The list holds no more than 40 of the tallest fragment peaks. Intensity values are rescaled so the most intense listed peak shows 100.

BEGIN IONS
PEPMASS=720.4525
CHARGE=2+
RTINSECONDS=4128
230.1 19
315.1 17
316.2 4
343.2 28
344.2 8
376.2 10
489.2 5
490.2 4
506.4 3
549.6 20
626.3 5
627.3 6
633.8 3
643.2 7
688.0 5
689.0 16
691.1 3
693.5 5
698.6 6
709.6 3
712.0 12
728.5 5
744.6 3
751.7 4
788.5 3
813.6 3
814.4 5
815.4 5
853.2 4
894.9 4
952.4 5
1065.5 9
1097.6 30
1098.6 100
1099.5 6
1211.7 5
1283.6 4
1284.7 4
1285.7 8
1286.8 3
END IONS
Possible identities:
  (+229.16)-IPSVSTHIK(+229.16), 0.98
Modified residues: a TMT 6/10/11-plex tag on the N-terminus and a TMT 6/10/11-plex tag on K9
Error: -0.6 ppm
Explained intensity: 28%
Bonds covered: 3 of 8
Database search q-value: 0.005
Protein match: Neurofilament heavy polypeptide (NEFH, P12036)
Location: 429-437
Protein's organism: Homo sapiens
Neutral mass: 1438.890 Da
Order taken from the database: P2-H7
Labelled peaks:
* 315.1 = a1
* 343.2 = b1
* 376.2 = y1
* 489.2 = y2
* 549.6 = y8²⁺
* 1097.6 = y8

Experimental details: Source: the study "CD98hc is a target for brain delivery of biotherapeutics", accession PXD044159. The sample derives from Homo sapiens. Digestion was done with trypsin. Acquired on Orbitrap Fusion with CID. MS2 resolution: low (0.5 m/z tolerance).